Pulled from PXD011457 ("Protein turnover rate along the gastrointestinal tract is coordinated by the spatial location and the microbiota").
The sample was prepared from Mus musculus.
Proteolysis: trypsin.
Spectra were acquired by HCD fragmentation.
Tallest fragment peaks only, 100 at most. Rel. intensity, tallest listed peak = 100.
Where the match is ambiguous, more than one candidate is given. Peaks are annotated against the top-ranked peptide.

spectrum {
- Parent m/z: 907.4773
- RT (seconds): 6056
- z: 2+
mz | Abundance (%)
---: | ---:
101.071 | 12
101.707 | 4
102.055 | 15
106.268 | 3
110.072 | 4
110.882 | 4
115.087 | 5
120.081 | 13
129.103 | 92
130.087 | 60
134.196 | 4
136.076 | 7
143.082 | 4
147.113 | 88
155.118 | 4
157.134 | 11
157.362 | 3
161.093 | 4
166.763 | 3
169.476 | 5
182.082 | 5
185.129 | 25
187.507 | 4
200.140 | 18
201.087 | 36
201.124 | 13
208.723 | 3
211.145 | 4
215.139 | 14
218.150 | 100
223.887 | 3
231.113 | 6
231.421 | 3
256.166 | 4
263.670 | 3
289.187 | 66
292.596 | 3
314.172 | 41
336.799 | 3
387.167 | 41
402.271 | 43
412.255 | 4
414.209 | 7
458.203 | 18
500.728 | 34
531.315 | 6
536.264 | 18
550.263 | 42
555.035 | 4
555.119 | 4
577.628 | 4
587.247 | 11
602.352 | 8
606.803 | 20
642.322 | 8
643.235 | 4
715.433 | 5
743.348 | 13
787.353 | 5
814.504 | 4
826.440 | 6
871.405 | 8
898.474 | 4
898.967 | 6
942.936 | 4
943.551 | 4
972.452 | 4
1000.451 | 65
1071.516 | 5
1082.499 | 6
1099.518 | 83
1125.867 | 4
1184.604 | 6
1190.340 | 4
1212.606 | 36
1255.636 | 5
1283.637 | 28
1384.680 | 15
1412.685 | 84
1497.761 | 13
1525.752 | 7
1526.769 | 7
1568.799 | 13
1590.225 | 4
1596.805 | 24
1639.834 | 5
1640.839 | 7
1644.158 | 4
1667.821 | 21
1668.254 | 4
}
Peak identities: 147.113 y1 +K, 218.150 y2 +A, 289.187 y3 +A, 402.271 y4 +L, 531.315 y5 +E, 602.352 y6 +A, 715.433 y7 +L, 814.504 y8 +V, 943.551 y9 +E, 387.167 b3 +[-17.0265]-QFQ, 458.203 b4 +A, 587.247 b5 +E, 743.348 b6 +R, 871.405 b7 +Q, 1000.451 b8 +E, 500.728 b8++, 1099.518 b9 +V, 550.263 b9++, 1212.606 b10 +L, 606.803 b10++, 1283.637 b11 +A, 642.322 b11++, 1412.685 b12 +E, 1525.752 b13 +L, 1596.805 b14 +A, 129.103 y1-H2O, 130.087 y1-NH3, 200.140 y2-H2O, 201.124 y2-NH3, 1082.499 b9-NH3, 231.113 a2, 972.452 a8, 1071.516 a9, 1184.604 a10, 1255.636 a11, 1384.680 a12, 1568.799 a14, 898.474 prec-H2O++, 898.967 prec-NH3++, 115.087 internal AA-CO, 143.082 internal AA, 157.134 internal LA-CO, 185.129 internal LA, 201.087 internal AE, 256.166 internal LAA, 314.172 internal LAE, 414.209 internal ERQ, 101.071 immonium Q, 102.055 immonium E, 120.081 immonium F, 1526.769 b13 iso1
Peptide: [-17.0265]-QFQAERQEVLAELAAK
Chance of being right: 0.99
Mods: cyclisation to pyroglutamate on the N-terminus; Theoretical neutral mass: 1812.9370 Da; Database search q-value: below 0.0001; Protein match: Alanine aminotransferase 1 (Gpt, Q8QZR5); Position in protein: 374-389; Species: Mus musculus; Observed mass: 1812.940 Da; Order not shown by the fragments: Q1-Q3